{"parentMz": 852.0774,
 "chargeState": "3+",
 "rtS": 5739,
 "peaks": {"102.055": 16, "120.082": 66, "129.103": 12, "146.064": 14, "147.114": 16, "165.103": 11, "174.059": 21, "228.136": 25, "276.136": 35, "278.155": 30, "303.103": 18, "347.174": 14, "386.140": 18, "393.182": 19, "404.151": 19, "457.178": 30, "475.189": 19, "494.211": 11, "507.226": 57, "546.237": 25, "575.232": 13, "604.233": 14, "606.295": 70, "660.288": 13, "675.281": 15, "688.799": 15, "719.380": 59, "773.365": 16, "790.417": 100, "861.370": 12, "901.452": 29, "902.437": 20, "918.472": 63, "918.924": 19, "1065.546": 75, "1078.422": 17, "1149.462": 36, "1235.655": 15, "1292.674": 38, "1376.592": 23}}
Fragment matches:
147.114	y1+ +K
278.155	y2+ +M
393.182	y3+ +D
507.226	y4+ +N
606.295	y5+ +V
719.380	y6+ +I
790.417	y7+ +A
918.472	y8+ +Q
1065.546	y9+ +F
1235.655	y11+ +GL
1292.674	y12+ +G
174.059	b1+ +[Acetyl]-M
303.103	b2+ +E
404.151	b3+ +T
475.189	b4+ +A
604.233	b5+ +E
861.370	b7+ +KE
1078.422	b9+ +C[Carbamidomethyl]G
1149.462	b10+ +A
575.232	b10++
660.288	b12++ +LG
1376.592	b13+ +G
688.799	b13++
129.103	y1-H2O+
901.452	y8-NH3+
386.140	b3-H2O+
457.178	b4-H2O+
146.064	a1+
228.136	LGG internal
276.136	FQ internal
347.174	FQA internal
102.055	E immonium
120.082	F immonium
Likeliest peptide: [Acetyl]-METAEKEC[Carbamidomethyl]GALGGLFQAIVNDMK
Estimated probability: 99%
Elemental formula: C108H176N28O37S3 | Calculated monoisotopic mass: 2553.1913 Da | Species: Homo sapiens

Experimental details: Organism(s): Homo sapiens. Sample conditions: extract: whole proteome; method: triplex SILAC (light/medium/heavy), basic reversed-phase fractionation, Q Exactive; silac mix: light DMSO, medium lenalidomide 1 uM, heavy lenalidomide 10 uM; fraction: 21. Proteins were cut into peptides with trypsin. For these spectra the fragmentation method was HCD.